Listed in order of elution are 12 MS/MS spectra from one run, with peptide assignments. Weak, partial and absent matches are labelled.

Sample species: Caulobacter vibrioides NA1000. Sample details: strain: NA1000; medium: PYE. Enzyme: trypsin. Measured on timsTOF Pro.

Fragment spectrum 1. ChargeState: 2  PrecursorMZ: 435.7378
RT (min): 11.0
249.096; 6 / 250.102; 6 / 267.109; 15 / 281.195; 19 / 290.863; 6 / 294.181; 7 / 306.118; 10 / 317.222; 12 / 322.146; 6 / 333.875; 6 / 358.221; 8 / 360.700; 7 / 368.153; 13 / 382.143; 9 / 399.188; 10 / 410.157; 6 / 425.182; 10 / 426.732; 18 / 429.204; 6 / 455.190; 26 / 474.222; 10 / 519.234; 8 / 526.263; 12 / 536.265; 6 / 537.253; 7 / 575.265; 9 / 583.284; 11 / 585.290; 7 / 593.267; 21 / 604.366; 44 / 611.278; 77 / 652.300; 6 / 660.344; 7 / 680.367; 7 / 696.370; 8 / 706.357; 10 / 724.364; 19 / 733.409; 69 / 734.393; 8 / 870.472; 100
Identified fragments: 317.222 (y3); 604.366 (y6); 733.409 (y7); 267.109 (b2); 368.153 (b3); 455.190 (b4); 611.278 (b6); 724.364 (b7); 249.096 (b2-H2O); 593.267 (b6-H2O); 706.357 (b7-H2O); 583.284 (a6); 696.370 (a7); 426.732 (prec-H2O++); 870.472 (prec)
Shortlist:
* HETSVGLK, probability 0.99
Monoisotopic mass: 869.4607 Da; Error: +0.4 ppm; Backbone bonds with an ion: 7 of 7; Organism: Caulobacter vibrioides; Observed mass: 869.461 Da; Specificity: one end was not made by the enzyme

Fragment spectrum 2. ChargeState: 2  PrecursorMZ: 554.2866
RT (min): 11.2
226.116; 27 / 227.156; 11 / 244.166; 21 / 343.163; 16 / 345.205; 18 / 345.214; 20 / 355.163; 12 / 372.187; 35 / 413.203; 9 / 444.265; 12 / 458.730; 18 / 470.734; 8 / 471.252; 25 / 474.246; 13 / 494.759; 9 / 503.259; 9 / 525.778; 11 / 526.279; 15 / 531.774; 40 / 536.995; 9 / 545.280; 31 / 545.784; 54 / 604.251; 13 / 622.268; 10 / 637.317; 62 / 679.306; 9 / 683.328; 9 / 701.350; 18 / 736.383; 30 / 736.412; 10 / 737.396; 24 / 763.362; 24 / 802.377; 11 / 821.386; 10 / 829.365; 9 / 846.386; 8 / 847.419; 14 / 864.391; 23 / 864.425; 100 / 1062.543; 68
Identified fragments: 244.166 (y2); 345.214 (y3); 637.317 (y5); 736.383 (y6); 525.778 (y8++); 372.187 (b3); 471.252 (b4); 763.362 (b6); 864.425 (b7); 847.419 (y7-H2O); 226.116 (b2-NH3); 355.163 (b3-NH3); 846.386 (b7-H2O); 545.280 (prec-H2O++); 545.784 (prec-NH3++)
Shortlist:
* GK(cam)EVYETPK, probability 0.55
Observed mass: 1106.559 Da

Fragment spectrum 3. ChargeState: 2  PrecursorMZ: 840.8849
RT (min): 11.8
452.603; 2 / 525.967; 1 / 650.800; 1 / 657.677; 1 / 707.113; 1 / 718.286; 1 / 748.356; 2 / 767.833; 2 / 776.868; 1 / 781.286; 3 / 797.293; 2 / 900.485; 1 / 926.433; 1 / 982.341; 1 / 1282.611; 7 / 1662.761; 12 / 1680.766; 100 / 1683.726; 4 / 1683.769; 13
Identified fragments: 900.485 (y8); 1282.611 (y12); 781.286 (b8); 718.286 (b14++); 767.833 (b15++)
Shortlist:
* EGPN(deam)GGMHPNKADEVK, probability 0.75
Observed mass: 1679.755 Da

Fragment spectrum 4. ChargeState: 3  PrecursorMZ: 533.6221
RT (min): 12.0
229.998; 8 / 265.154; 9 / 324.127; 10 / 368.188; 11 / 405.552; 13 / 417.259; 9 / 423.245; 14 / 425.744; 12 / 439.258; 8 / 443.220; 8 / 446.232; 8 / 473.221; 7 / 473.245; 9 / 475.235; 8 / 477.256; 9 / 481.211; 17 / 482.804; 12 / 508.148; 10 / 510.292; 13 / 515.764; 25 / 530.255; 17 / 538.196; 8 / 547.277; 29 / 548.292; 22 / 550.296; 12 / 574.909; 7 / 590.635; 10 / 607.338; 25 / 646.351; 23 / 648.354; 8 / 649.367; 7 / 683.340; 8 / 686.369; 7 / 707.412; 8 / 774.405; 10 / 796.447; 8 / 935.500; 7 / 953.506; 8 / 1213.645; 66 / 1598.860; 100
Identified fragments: 547.277 (y6); 646.351 (y7); 423.245 (y9++); 1213.645 (y13); 607.338 (y13++); 953.506 (b10); 477.256 (b10++); 530.255 (y6-NH3); 550.296 (y12-NH3++); 368.188 (b4-H2O); 935.500 (b10-H2O)
Shortlist:
* ADAKPAAEKAVQSAGGK, probability 0.90
Monoisotopic mass: 1597.8424 Da; Error: +1.3 ppm; Backbone bonds with an ion: 4 of 16; Organism: Caulobacter vibrioides; Observed mass: 1597.844 Da; Specificity: one end was not made by the enzyme

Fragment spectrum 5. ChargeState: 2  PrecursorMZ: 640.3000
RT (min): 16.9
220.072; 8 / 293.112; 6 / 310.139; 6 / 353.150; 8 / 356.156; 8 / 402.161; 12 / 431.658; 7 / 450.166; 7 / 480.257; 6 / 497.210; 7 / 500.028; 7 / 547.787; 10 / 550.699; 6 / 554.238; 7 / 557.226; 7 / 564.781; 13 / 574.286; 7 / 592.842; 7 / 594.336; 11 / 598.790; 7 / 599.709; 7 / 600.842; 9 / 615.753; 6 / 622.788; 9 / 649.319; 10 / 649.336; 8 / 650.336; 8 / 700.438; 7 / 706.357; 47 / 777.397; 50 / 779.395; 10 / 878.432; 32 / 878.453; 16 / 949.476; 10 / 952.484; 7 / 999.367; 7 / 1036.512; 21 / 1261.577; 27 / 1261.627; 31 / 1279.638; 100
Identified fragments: 649.336 (y6); 706.357 (y7); 777.397 (y8); 878.432 (y9); 949.476 (y10); 1036.512 (y11); 402.161 (b4); 557.226 (b6-NH3)
Shortlist:
* NQ(deam)SATAGSMNAVK, probability 0.65
* N(deam)QSATAGSMNAVK, probability 0.30
Organism: Caulobacter vibrioides; Observed mass: 1278.585 Da

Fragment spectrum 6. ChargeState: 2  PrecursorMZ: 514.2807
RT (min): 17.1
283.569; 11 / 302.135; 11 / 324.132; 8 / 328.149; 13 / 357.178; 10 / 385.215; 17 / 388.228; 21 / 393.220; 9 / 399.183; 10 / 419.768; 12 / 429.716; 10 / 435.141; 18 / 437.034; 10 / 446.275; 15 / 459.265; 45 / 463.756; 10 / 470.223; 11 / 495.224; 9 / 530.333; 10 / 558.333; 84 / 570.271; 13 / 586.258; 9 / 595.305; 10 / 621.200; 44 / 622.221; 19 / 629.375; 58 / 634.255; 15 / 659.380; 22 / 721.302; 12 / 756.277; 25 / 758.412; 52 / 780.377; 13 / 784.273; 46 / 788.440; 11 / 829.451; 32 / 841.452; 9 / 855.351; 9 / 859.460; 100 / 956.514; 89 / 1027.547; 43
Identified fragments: 388.228 (y3); 459.265 (y4); 558.333 (y5); 629.375 (y6); 758.412 (y7); 859.460 (y8); 956.514 (y9); 399.183 (b4); 470.223 (b5); 841.452 (y8-H2O); 1027.547 (prec); 302.135 (internal TEA); 328.149 (internal PTE)
Shortlist:
* APTEAVANVR, probability 0.99
Monoisotopic mass: 1026.5458 Da; Error: +1.0 ppm; Backbone bonds with an ion: 7 of 9; Organism: Caulobacter vibrioides; Observed mass: 1026.547 Da; Specificity: one end was not made by the enzyme

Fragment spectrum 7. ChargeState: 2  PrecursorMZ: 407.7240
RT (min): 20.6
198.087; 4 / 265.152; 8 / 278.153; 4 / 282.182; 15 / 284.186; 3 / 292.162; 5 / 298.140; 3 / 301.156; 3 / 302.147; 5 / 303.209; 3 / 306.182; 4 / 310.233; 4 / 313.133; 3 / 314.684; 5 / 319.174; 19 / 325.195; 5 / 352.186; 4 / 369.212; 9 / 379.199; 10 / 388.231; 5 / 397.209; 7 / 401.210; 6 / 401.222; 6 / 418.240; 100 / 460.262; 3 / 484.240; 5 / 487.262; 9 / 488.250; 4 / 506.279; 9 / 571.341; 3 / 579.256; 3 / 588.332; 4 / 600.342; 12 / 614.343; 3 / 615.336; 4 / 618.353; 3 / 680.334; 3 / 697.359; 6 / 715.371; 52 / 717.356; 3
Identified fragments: 319.174 (y3); 418.240 (y4); 487.262 (y5); 600.342 (y6); 715.371 (y7); 397.209 (b4); 302.147 (y3-NH3); 401.210 (y4-NH3); 292.162 (y6-NH3++); 697.359 (y7-H2O); 379.199 (b4-H2O); 369.212 (a4); 282.182 (internal LS(-h2o)V); 298.140 (internal DLS(-h2o))
Shortlist:
* VDLS(-h2o)VSGR, probability 0.75
* VD(-h2o)LSVSGR, probability 0.15
Organism: Caulobacter vibrioides; Observed mass: 813.433 Da

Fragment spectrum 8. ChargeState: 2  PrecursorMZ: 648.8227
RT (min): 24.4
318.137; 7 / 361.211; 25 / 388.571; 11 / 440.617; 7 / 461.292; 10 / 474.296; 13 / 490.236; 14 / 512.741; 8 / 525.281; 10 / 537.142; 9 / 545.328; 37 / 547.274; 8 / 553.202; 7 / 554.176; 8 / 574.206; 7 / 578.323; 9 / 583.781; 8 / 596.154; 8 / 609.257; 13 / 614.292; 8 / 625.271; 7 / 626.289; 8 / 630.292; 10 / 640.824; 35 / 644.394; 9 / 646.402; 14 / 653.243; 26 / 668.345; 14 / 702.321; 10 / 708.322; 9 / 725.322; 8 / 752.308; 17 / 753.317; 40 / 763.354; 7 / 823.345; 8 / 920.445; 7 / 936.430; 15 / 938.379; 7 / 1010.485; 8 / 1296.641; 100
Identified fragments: 361.211 (y3); 474.296 (y4); 545.328 (y5); 644.394 (y6); 554.176 (b5); 653.243 (b6); 752.308 (b7); 823.345 (b8); 936.430 (b9); 537.142 (b5-NH3)
Shortlist:
* NDKGDVVALDVK, carrying an aluminium ion in place of three protons (+23.958 Da) at an undetermined site, probability 0.40
Observed mass: 1295.631 Da

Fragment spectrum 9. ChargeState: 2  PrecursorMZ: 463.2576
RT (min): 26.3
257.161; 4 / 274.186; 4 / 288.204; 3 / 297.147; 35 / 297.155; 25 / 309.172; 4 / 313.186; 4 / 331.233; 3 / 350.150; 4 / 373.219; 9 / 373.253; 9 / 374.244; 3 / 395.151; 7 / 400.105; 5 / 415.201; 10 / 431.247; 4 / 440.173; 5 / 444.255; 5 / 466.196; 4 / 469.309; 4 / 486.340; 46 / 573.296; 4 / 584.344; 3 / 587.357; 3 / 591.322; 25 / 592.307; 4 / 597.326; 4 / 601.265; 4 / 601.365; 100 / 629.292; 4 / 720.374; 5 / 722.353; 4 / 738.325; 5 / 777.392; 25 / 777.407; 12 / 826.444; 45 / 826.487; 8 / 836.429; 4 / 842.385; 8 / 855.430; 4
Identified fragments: 274.186 (y2); 373.253 (y3); 486.340 (y4); 601.365 (y5); 826.444 (y8); 440.173 (b5); 257.161 (y2-NH3); 469.309 (y4-NH3); 584.344 (y5-NH3)
Shortlist:
* VD(-h2o)GADLVVR, probability 0.85
Monoisotopic mass: 924.5029 Da; Error: -2.4 ppm; Backbone bonds with an ion: 5 of 8; Organism: Caulobacter vibrioides; Observed mass: 924.501 Da

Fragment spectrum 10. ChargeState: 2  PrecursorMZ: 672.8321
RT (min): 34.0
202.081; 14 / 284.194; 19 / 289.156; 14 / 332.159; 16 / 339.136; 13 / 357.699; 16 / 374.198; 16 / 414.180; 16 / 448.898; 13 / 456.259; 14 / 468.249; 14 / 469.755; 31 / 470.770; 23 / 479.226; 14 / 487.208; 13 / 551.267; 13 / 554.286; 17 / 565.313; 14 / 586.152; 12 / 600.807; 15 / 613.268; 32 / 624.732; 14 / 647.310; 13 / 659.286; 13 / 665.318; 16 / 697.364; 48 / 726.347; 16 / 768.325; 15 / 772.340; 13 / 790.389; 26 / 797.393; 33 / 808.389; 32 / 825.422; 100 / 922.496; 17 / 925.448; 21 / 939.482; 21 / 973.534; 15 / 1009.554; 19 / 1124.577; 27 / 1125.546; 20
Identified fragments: 284.194 (b3); 697.364 (b8); 825.422 (b9); 1009.554 (b11); 1124.577 (b12); 565.313 (b7-H2O); 808.389 (b9-NH3)
Shortlist:
* VIAGGANNQLADAM, probability 0.65
Observed mass: 1343.650 Da

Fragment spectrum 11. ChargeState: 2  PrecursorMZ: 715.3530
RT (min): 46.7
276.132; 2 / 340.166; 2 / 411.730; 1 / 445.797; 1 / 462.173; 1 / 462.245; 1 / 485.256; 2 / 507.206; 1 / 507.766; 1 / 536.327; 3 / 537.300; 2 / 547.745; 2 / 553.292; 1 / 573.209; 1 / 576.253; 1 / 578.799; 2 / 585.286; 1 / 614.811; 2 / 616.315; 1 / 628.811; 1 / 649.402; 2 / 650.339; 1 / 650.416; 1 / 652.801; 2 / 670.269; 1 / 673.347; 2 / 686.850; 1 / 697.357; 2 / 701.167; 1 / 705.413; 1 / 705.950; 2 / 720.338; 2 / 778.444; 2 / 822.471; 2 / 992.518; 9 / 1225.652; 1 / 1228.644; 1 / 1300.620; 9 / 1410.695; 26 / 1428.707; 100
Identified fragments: 536.327 (y4); 649.402 (y5); 778.444 (y6); 686.850 (y11++)
Shortlist:
* GFGN(deam)FQELYVVR, probability 0.40
* GFGNFQ(deam)ELYVVR, probability 0.15
Observed mass: 1428.691 Da

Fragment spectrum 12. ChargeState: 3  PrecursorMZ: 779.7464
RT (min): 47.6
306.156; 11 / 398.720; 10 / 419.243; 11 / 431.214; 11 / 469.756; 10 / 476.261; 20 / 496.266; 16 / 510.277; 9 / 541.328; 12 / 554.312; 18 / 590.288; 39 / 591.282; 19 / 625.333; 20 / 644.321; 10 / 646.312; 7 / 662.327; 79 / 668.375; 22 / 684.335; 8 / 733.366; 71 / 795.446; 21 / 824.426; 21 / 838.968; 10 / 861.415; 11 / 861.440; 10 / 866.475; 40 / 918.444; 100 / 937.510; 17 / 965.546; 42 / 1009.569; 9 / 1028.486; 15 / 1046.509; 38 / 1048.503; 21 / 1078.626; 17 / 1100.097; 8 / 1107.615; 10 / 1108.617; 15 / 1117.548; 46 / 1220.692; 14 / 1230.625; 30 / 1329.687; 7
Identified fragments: 306.156 (y2); 419.243 (y3); 476.261 (y4); 591.282 (y5); 662.327 (y6); 733.366 (y7); 861.415 (y8); 431.214 (y8++); 918.444 (y9); 1046.509 (y10); 1117.548 (y11); 1230.625 (y12); 1329.687 (y13); 625.333 (b7); 824.426 (b9); 937.510 (b10); 1107.615 (b12); 1220.692 (b13)
Shortlist:
* AAPTANVAQIAVLAQGQAAN(deam)GLMR, probability 0.99
Monoisotopic mass: 2336.2271 Da; Error: -4.1 ppm; Backbone bonds with an ion: 15 of 23; Organism: Caulobacter vibrioides; Observed mass: 2336.217 Da